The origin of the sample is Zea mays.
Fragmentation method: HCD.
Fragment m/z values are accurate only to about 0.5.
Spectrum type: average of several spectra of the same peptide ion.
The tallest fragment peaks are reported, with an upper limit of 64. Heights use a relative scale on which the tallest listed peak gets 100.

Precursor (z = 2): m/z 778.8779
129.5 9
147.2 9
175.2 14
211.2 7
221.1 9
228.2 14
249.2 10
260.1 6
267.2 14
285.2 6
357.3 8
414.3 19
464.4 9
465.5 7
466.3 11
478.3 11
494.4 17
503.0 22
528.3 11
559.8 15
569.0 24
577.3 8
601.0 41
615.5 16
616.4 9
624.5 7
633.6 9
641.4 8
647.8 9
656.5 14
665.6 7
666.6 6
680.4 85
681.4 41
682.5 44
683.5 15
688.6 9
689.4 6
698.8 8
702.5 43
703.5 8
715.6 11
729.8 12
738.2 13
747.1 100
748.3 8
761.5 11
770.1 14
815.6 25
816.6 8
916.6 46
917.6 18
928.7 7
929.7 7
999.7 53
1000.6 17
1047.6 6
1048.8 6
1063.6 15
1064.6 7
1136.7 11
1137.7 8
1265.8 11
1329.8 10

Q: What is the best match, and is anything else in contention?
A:
  VQEHM(ox)TLSSNPAAR | firm, 99%

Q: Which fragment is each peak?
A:
* 175.2 = y1
* 414.3 = y4
* 528.3 = y5
* 615.5 = y6
* 702.5 = y7
* 815.6 = y8
* 916.6 = y9
* 1063.6 = y10
* 601.0 = y11 2+
* 1329.8 = y12
* 665.6 = y12 2+
* 228.2 = b2
* 357.3 = b3
* 494.4 = b4
* 641.4 = b5
* 211.2 = b2-NH3
* 624.5 = b5-NH3
* 466.3 = a4
* 656.5 = b12 2+ or y12-H2O 2+
* 770.1 = precursor-H2O 2+
* 703.5 = y7 isotope
* 816.6 = y8 isotope
* 917.6 = y9 isotope
* 1064.6 = y10 isotope

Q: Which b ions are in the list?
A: b2, b3, b4 and b5.

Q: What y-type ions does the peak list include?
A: y1, y4, y5, y6, y7, y8, y9, y10, y11 and y12.

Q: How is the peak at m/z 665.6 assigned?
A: m/z 665.6 = y12 2+; the last 12 residues (EHMTLSSNPAAR), charge 2+.